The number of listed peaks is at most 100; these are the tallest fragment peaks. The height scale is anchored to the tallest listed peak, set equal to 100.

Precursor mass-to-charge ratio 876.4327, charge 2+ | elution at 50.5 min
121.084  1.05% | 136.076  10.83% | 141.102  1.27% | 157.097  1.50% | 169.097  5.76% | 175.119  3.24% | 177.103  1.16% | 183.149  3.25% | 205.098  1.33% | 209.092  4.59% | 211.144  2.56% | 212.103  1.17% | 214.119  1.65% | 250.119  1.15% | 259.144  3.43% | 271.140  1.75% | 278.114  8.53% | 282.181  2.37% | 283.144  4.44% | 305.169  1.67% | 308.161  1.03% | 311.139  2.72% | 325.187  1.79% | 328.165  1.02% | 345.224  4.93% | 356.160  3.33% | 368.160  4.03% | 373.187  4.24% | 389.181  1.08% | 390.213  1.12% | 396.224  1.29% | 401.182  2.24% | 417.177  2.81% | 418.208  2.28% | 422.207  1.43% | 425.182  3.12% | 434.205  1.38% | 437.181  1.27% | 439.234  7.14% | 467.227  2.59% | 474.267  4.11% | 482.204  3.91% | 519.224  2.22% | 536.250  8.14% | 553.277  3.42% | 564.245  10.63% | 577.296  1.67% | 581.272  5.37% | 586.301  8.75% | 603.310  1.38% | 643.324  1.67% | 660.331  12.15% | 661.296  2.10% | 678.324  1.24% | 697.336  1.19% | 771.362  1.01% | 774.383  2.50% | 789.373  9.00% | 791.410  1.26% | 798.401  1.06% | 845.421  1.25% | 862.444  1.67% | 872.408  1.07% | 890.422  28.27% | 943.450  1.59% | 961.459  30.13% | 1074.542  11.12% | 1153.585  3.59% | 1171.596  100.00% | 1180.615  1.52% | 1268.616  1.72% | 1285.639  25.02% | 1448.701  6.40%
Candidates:
#1 VGFYNPLATEGEEGLR (prob. 0.99)
Mass error: -1.0 ppm; Taxon: Cupriavidus necator; Measured neutral mass: 1750.851 Da
Peak labels: 136.076 imm. Y, 157.097 b2, 175.119 y1, 177.103 internal GF-CO, 183.149 internal PL-CO, 205.098 internal GF, 211.144 internal PL, 212.103 internal NP, 250.119 internal YN-CO, 278.114 internal YN, 282.181 internal PLA, 283.144 internal FY-CO, 311.139 internal FY, 325.187 internal NPL, 345.224 y3, 368.160 internal GFY, 396.224 internal NPLA, 425.182 internal FYN, 439.234 a4, 467.227 b4, 474.267 y4, 482.204 internal GFYN, 553.277 a5, 564.245 b5-NH3, 577.296 y11-H2O^2+, 581.272 b5, 586.301 y11^2+, 603.310 y5, 643.324 y12^2+, 660.331 y6, 661.296 b6-NH3, 678.324 b6, 771.362 y7-H2O, 774.383 b7-NH3, 789.373 y7, 791.410 b7, 845.421 b8-NH3, 862.444 b8, 872.408 y8-H2O, 890.422 y8, 943.450 y9-H2O, 961.459 y9, 1074.542 y10, 1153.585 y11-H2O, 1171.596 y11, 1268.616 y12-NH3, 1285.639 y12, 1448.701 y13

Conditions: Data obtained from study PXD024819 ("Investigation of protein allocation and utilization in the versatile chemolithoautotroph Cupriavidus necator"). The sample was prepared from Cupriavidus necator H16. Sample conditions: strain: H16 (DSM 428); genome: GCA_000009285.2; material: whole cells; setting: chemostat steady state; medium: minimal medium, ammonium limitation (fructose carbon source); dilution rate: 0.20 per hour. Digestion enzyme: trypsin. How were the spectra acquired? On Q Exactive HF, using HCD.